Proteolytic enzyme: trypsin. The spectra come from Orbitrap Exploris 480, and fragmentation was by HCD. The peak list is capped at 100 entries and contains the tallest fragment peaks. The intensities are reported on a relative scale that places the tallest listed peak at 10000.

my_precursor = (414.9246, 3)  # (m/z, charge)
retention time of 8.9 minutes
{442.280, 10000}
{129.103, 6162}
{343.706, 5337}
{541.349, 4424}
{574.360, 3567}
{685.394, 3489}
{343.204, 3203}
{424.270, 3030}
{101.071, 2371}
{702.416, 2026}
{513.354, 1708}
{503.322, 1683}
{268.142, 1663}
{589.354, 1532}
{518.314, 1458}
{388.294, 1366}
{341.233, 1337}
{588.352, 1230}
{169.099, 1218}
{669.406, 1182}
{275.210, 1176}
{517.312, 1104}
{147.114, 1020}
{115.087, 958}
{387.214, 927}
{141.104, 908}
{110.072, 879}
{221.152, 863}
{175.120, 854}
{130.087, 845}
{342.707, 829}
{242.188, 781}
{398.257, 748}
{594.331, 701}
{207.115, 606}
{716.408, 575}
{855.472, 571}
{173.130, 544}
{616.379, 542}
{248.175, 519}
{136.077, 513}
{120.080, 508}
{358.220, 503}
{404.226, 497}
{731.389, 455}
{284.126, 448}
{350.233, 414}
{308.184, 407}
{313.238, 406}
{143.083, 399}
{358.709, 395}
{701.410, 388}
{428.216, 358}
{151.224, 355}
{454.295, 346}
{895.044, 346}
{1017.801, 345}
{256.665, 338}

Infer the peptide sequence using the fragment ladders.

Since the precursor at m/z 414.9246 has charge 3+, its neutral mass is 1241.752 Da.

y series, reading in from the C-terminus, initial value water plus a proton (19.018):
y1 147.114: +128.096 = K
y2 275.210: +128.096 = K
y3 388.294: +113.084 = L/I
y4 503.322: +115.028 = D
y5 574.360: +71.038 = A
y6 702.416: +128.056 = Q
Delta mass, final y ion to intact peptide (MH+): 540.34 = a gap that this step does not resolve

b-ion ladder, read starting at the N-terminus, from a single proton (1.007):
b(n) 341.233: +340.226 = a gap that this step does not resolve
b(n) 442.280: +101.047 = T
b(n) 541.349: +99.069 = V
b(n) 669.406: +128.057 = Q
b(n) 855.472: +186.066 = a gap that fits W, or A + D, or E + G (order open)
Delta mass, final b ion to full peptide (MH+ minus water): 369.28 = a gap that this step does not resolve

So far the sequence reads <gap 340.226>TVQADLKK, with masses in place of the unread parts. Leu and Ile weigh the same, so both are written L.

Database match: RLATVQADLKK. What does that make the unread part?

340.226 = RLA (calculated 340.222)
Calculated mass 1241.746 Da; observed 1241.752 Da.

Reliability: almost certain, 99%
Identified fragments: 442.280 (b4) | 129.103 (y1-H2O) | 541.349 (b5) | 574.360 (y5) | 685.394 (y6-NH3) | 343.204 (y6-NH3²⁺) | 424.270 (b4-H2O) | 101.071 (imm(Q)) | 702.416 (y6) | 513.354 (a5) | 503.322 (y4) | 388.294 (y3) | 341.233 (b3) | 669.406 (b6) | 275.210 (y2) | 147.114 (y1) | 130.087 (y1-NH3) | 342.707 (y6-H2O²⁺) | 242.188 (internal LK) | 855.472 (b8) | 313.238 (a3) | 428.216 (internal QADL)